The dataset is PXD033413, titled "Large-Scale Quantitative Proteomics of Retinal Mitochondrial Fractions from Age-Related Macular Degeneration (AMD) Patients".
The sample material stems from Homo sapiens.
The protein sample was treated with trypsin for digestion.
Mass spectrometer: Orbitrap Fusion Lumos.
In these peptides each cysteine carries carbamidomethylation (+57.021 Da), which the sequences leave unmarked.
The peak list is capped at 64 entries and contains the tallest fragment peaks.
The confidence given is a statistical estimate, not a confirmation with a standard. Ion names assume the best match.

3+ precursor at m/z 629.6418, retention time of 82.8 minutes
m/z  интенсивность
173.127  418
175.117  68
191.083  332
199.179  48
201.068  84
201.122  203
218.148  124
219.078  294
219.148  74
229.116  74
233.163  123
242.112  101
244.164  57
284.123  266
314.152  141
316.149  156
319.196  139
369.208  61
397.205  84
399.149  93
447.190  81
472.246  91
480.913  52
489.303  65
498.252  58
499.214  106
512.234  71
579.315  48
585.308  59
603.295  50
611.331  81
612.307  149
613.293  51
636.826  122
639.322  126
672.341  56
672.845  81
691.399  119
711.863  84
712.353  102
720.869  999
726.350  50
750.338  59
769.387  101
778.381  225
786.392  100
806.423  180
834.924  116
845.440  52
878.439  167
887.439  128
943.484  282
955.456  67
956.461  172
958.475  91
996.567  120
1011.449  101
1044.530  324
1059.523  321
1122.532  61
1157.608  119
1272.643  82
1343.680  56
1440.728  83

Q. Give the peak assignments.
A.
- y2, 218.148
- y3, 319.196
- y5, 489.303
- y7, 691.399
- y8, 806.423
- y9, 943.484
- y9++, 472.246
- y10, 1044.530
- y11, 1157.608
- y11++, 579.315
- y12, 1272.643
- y12++, 636.826
- y13, 1343.680
- y13++, 672.341
- y14, 1440.728
- y14++, 720.869
- y15++, 778.381
- y16++, 834.924
- y17++, 878.439
- b2, 219.078
- b4, 447.190
- y2-NH3, 201.122
- y14-H2O++, 711.863
- y14-NH3++, 712.353
- b2-H2O, 201.068
- b3-H2O, 314.152
- a2, 191.083
- int LD, 229.116
- int DPA, 284.123
- int SLD, 316.149
- int LDPA, 397.205
- int DPAD, 399.149
- int PADLT, 498.252
- y13++ isotope, 672.845

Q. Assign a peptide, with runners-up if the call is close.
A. MSLDPADLTHDTTGLTAK
Match probability: 99%

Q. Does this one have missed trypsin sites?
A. Zero.

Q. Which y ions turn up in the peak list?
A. y2, y3, y5, y7, y8, y9, y10, y11, y12, y13, y14, y15, y16 and y17.

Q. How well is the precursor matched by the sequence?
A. The deviation from the calculated m/z of 629.6437 is -2.9 ppm.